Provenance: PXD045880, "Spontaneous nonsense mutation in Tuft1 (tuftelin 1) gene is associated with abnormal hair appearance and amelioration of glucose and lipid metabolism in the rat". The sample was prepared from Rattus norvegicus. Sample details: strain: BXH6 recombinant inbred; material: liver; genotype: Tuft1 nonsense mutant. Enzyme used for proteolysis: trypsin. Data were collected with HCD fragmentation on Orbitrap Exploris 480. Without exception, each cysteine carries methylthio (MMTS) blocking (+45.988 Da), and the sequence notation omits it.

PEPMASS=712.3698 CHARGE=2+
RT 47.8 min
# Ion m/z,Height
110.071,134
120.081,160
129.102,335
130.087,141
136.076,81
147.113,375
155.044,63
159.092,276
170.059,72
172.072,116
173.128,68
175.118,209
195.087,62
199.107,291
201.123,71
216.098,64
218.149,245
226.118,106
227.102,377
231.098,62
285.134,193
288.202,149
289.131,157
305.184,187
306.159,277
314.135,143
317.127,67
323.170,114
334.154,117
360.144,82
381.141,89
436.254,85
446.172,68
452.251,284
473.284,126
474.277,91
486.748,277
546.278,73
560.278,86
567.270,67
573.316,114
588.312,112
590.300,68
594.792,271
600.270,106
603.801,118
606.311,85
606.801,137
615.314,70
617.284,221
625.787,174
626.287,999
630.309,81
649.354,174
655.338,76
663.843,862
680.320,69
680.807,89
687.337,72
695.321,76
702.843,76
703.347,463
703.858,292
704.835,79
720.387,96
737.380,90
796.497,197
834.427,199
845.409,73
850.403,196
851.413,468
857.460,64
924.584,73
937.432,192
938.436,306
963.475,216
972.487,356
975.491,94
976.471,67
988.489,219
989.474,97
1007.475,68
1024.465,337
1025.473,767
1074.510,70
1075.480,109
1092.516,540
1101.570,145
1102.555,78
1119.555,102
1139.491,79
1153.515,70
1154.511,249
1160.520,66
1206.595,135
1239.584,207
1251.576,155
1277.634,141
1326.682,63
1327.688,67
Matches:
1. PPQLHNGLDFSAK	0.99
PTMs: none | Molecular formula: C64H98N18O19 | Calculated mass: 1422.7256 Da | Precursor error: -0.4 ppm | Intensity explained: 38% | Bonds covered: 11 of 12 | Organism: Rattus norvegicus | Precursor neutral mass: 1422.725 Da
Peak identities:
110.071,imm(H)
120.081,imm(F)
129.102,y1-H2O
130.087,y1-NH3
147.113,y1
201.123,y2-NH3
218.149,y2
305.184,y3
323.170,b3
436.254,b4
452.251,y4
486.748,b9(2+)
560.278,b10(2+)
567.270,y5
573.316,b5
590.300,PQLHN internal
594.792,b11-H2O(2+)
603.801,b11(2+)
606.311,y11-H2O(2+)
606.801,y11-NH3(2+)
615.314,y11(2+)
630.309,b12-H2O(2+)
655.338,y12-NH3(2+)
663.843,y12(2+)
703.858,prec-NH3(2+)
737.380,y7
851.413,y8
857.460,b8
972.487,b9
988.489,y9
1101.570,y10
1119.555,b10
1206.595,b11
1277.634,b12
1326.682,y12
1327.688,y12+i